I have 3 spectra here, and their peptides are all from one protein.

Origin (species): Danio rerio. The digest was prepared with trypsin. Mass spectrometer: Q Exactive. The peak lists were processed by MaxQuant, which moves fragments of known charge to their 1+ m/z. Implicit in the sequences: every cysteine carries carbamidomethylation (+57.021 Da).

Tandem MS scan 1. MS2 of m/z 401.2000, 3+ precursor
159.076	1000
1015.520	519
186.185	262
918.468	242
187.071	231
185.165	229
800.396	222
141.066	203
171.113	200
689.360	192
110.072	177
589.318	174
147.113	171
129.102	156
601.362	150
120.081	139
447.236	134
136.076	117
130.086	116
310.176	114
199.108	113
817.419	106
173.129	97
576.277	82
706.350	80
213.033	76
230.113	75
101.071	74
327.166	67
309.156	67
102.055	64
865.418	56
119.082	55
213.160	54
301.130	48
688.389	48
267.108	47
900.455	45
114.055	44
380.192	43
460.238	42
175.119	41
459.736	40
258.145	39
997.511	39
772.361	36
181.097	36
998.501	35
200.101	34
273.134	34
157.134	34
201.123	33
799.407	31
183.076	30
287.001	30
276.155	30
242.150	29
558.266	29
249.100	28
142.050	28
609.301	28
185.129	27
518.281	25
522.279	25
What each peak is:
ion	m/z
y1	147.113
y2	310.176
y3	447.236
y4	576.277
y5	689.360
y6	817.419
y7	918.468
y7^2	459.736
y8	1015.520
b2	187.071
y1-18	129.102
y1-17	130.086
y4-18	558.266
y6-18	799.407
y6-17	800.396
y7-18	900.455
y8-18	997.511
y8-17	998.501
a2	159.076
internal PT-28	171.113
internal PT-18	181.097
internal PT	199.108
internal TQ	230.113
internal QL	242.150
internal EH-18	249.100
internal EH	267.108
internal HY-28	273.134
internal HY	301.130
internal PTQ-18	309.156
internal PTQ	327.166
internal LEH	380.192
internal PTQLEH	706.350
imm Q	101.071
imm E	102.055
imm H	110.072
imm Y	136.076
y7^2 isotope	460.238
Plausible peptides:
1. DAPTQLEHYK (secure)

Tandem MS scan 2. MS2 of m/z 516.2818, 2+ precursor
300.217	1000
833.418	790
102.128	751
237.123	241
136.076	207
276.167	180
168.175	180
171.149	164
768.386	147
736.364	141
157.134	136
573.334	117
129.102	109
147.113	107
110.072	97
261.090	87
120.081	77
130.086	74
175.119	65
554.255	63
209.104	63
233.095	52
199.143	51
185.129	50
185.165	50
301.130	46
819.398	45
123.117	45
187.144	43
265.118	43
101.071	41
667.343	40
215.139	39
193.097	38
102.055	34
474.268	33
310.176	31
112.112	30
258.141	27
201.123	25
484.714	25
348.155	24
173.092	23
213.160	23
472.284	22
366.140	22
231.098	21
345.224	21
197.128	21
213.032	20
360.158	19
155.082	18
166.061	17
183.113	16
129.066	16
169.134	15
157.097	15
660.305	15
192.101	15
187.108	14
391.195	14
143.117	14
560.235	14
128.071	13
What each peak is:
ion	m/z
y1	175.119
y3	345.224
y4	474.268
y5	573.334
y6	736.364
y7	833.418
b2	199.143
a2	171.149
internal VPM(+31.99)	360.158
internal PM(+31.99)VEA	560.235
imm E	102.055
Plausible peptides:
1. VVPM(+31.99)VEAVR (probable)

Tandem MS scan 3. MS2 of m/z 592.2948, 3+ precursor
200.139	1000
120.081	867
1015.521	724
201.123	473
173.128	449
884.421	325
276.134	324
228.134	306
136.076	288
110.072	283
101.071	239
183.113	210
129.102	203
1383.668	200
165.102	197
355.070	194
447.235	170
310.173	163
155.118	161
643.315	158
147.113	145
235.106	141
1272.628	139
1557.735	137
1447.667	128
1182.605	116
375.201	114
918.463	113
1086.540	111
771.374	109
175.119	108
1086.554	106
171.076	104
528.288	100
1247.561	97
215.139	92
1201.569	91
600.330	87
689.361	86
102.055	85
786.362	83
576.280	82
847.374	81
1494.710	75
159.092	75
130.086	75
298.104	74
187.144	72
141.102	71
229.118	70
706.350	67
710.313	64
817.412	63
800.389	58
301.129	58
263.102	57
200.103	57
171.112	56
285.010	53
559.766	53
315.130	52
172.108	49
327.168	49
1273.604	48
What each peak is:
ion	m/z
y1	147.113
y2	310.173
y3	447.235
y4	576.280
y5	689.361
y6	817.412
y7	918.463
y8	1015.521
y9	1086.554
y10	1201.569
y11	1272.628
b2	228.134
b3	375.201
b10	1086.540
y1-18	129.102
y1-17	130.086
y6-17	800.389
y12-17	1383.668
a2	200.139
internal QA-28	172.108
internal QA	200.103
internal FQ	276.134
internal HY	301.129
internal QAD	315.130
internal PTQ	327.168
internal PTQLEH	706.350
imm Q	101.071
imm E	102.055
imm H	110.072
imm F	120.081
imm Y	136.076
Plausible peptides:
1. NLFQADAPTQLEHYK (secure)

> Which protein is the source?
Apolipoprotein A-Ia (apoa1a, O42363).

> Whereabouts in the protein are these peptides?
NLFQADAPTQLEHYK (19-33), DAPTQLEHYK (24-33), VVPMVEAVR (183-191).

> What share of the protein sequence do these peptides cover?
covered=24; length=262 residues; coverage=9%